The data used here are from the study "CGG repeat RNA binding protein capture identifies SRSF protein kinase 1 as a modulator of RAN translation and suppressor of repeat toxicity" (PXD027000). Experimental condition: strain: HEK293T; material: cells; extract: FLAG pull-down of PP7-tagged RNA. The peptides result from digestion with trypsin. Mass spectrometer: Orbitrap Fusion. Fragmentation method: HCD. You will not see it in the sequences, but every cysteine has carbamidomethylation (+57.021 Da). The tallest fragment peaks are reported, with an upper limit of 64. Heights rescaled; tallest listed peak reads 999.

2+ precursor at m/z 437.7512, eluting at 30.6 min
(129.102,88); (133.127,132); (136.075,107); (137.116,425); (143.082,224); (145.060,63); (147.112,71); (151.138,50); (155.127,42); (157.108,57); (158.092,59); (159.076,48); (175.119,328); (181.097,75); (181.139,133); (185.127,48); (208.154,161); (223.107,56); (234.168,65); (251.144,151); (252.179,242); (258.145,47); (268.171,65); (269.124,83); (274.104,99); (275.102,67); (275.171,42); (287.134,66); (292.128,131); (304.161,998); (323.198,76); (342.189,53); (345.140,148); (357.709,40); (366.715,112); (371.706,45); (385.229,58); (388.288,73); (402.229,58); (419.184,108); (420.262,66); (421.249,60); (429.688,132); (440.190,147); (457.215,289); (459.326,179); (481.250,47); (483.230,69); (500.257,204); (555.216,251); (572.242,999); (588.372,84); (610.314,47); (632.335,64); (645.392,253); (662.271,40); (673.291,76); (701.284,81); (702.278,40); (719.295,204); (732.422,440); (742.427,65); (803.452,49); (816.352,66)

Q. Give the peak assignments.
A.
- 155.127: y1 +K[+8.0142]
- 252.179: y2 +P
- 388.288: y3 +K[+8.0142]
- 459.326: y4 +A
- 588.372: y5 +E
- 645.392: y6 +G
- 323.198: y6++
- 732.422: y7 +S
- 366.715: y7++
- 803.452: y8 +A
- 402.229: y8++
- 143.082: b2 +AA
- 287.134: b4 +SG
- 137.116: y1-H2O
- 234.168: y2-H2O
- 357.709: y7-H2O++
- 269.124: b4-H2O
- 274.104: internal SGE
- 345.140: internal ASGE

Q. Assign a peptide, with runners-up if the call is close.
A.
#1 AASGEAK[+8.0142]PK[+8.0142] [99%]